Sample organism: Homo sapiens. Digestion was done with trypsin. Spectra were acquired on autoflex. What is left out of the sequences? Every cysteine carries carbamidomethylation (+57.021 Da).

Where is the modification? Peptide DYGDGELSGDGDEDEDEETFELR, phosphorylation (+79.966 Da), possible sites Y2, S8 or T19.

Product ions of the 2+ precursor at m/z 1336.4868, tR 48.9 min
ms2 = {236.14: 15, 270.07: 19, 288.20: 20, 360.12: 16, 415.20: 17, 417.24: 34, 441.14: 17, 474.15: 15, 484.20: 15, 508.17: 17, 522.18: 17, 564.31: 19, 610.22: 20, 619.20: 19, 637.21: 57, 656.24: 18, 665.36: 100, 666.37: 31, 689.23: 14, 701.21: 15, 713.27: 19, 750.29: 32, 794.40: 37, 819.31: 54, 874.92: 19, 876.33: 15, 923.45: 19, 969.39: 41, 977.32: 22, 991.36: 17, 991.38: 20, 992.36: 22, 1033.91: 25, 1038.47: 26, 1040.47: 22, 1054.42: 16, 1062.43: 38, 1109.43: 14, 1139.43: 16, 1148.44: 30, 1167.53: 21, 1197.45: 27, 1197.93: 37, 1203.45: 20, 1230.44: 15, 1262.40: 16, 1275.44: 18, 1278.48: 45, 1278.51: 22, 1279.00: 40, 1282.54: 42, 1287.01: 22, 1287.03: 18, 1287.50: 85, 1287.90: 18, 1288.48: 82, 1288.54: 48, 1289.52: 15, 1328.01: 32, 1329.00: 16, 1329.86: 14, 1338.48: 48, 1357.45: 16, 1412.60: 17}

Checked against b6 at 637.21, b7 at 750.29 and y21 2+ at 1197.45: S8 fits, no fit for Y2. The modification must be on S8, not on T19, to fit y5 at 665.36, y6 at 794.40 and y10 at 1282.54. S8 is the modified position, so the peptide reads DYGDGELS[+79.9663]GDGDEDEDEETFELR.

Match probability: 99%
Explained peaks: 288.20 y2, 417.24 y3, 564.31 y4, 665.36 y5, 794.40 y6, 923.45 y7, 1038.47 y8, 1167.53 y9, 1282.54 y10, 1197.45 y21 2+, 1279.00 y22 2+, 508.17 b5, 637.21 b6, 750.29 b7, 969.39 y17-H3PO4 2+, 1033.91 y18-H3PO4 2+, 1062.43 y19-H3PO4 2+, 1148.44 y21-H3PO4 2+, 619.20 b6-H2O, 819.31 b8-H3PO4, 876.33 b9-H3PO4, 991.36 b10-H3PO4, 1287.50 parent-H3PO4 2+